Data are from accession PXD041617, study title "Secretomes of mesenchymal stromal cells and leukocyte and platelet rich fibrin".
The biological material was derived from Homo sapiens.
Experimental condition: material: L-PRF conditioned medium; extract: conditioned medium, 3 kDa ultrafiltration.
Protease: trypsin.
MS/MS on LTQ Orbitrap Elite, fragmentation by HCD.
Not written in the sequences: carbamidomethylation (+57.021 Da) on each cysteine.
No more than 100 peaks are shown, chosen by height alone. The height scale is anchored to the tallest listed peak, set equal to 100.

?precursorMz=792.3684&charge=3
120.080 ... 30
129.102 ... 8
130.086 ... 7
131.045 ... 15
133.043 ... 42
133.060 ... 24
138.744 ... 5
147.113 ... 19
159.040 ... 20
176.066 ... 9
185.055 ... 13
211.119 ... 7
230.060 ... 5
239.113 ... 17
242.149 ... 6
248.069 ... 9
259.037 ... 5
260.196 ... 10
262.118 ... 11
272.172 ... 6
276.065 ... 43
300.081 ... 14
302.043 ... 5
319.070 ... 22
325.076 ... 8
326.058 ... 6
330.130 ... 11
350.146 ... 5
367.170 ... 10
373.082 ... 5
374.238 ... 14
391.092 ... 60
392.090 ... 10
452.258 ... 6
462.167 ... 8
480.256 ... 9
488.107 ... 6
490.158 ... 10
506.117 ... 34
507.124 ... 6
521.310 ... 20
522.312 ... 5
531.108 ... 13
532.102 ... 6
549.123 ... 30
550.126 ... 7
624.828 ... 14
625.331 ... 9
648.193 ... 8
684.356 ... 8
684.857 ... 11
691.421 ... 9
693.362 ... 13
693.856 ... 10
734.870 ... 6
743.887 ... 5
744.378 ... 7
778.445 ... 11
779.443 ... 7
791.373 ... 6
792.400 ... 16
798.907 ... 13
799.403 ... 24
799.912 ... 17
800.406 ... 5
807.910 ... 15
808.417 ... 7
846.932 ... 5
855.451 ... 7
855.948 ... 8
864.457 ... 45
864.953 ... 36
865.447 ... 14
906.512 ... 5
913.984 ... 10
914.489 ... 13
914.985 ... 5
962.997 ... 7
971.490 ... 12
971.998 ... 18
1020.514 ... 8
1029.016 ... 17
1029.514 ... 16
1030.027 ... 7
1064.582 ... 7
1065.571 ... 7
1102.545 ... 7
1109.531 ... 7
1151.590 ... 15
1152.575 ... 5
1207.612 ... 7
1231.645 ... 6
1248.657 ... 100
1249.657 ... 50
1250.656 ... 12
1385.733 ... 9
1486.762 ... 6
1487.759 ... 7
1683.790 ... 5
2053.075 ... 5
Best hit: [Carbamyl]-DCDDVLQTHPSGTQSGIFNIK (prob. 0.55)
Annotated peaks:
147.113 → y(1)
260.196 → y(2)
374.238 → y(3)
521.310 → y(4)
691.421 → y(6)
778.445 → y(7)
906.512 → y(8)
1064.582 → y(10)
1151.590 → y(11)
1248.657 → y(12)
624.828 → y(12)^2
1385.733 → y(13)
693.362 → y(13)^2
1486.762 → y(14)
743.887 → y(14)^2
807.910 → y(15)^2
864.457 → y(16)^2
913.984 → y(17)^2
971.490 → y(18)^2
1029.016 → y(19)^2
159.040 → b(1)
319.070 → b(2)
549.123 → b(4)
648.193 → b(5)
129.102 → y(1)-H2O
130.086 → y(1)-NH3
1231.645 → y(12)-NH3
684.356 → y(13)-H2O^2
684.857 → y(13)-NH3^2
734.870 → y(14)-H2O^2
798.907 → y(15)-H2O^2
799.403 → y(15)-NH3^2
855.451 → y(16)-H2O^2
855.948 → y(16)-NH3^2
962.997 → y(18)-NH3^2
1020.514 → y(19)-NH3^2
531.108 → b(4)-H2O
131.045 → a(1)
211.119 → TH-CO internal
239.113 → TH internal
242.149 → LQ internal
248.069 → CD-CO internal
262.118 → FN internal
276.065 → CD internal
330.130 → DDV internal
367.170 → QTH internal
391.092 → CDD internal
480.256 → LQTH internal
490.158 → CDDV internal
120.080 → imm. F
133.043 → imm. C(cam)
522.312 → y(4) 13C
550.126 → b(4) 13C
625.331 → y(12)^2 13C
779.443 → y(7) 13C
799.912 → y(15)-NH3^2 13C
800.406 → y(15)-NH3^2 13C2
808.417 → y(15)^2 13C
864.953 → y(16)^2 13C
914.489 → y(17)^2 13C
914.985 → y(17)^2 13C2
971.998 → y(18)^2 13C
1029.514 → y(19)^2 13C
1249.657 → y(12) 13C
1250.656 → y(12) 13C2
1487.759 → y(14) 13C